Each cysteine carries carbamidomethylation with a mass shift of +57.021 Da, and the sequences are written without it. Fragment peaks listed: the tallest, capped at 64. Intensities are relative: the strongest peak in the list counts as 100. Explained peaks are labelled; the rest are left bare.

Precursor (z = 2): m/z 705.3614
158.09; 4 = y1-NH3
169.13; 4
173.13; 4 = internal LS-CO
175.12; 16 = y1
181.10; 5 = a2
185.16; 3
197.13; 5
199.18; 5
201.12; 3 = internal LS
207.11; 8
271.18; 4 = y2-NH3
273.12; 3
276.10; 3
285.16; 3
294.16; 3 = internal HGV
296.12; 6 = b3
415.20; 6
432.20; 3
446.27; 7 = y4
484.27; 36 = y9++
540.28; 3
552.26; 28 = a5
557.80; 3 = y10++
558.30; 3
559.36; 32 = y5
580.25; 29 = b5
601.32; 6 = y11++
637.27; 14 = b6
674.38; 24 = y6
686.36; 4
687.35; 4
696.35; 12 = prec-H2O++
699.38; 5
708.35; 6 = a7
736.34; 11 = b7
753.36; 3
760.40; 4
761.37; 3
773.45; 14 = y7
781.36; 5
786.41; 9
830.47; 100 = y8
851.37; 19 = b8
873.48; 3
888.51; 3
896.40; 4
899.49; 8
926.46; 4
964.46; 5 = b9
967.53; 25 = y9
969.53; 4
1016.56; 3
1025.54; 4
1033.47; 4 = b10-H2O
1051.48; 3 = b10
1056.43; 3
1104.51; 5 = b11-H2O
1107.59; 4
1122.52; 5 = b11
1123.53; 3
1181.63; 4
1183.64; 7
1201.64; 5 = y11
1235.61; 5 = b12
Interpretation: [-17.0265]-QPSFHGVDLSALR [99%]
Mods: cyclisation to pyroglutamate on the N-terminus; Calculated mass: 1408.7099 Da; Precursor mass error: -1.2 ppm; Intensity explained: 76%; Bond coverage: 11 of 12; From protein: Histone-arginine methyltransferase CARM1 (CARM1, Q86X55); Position in protein: 315-327; Taxon: Homo sapiens; Residues whose order the peaks leave open: Q1-P2

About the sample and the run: Material from Homo sapiens was analysed. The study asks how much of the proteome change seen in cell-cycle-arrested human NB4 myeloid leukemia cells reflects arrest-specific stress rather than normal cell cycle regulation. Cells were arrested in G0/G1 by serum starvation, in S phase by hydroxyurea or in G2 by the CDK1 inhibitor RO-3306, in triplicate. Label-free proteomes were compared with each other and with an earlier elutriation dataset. The sample: strain: NB4; material: cells; medium: RPMI-1640; method: label-free nanoLC-MS/MS, Q Exactive, Top10 HCD. Peptides were fragmented with HCD.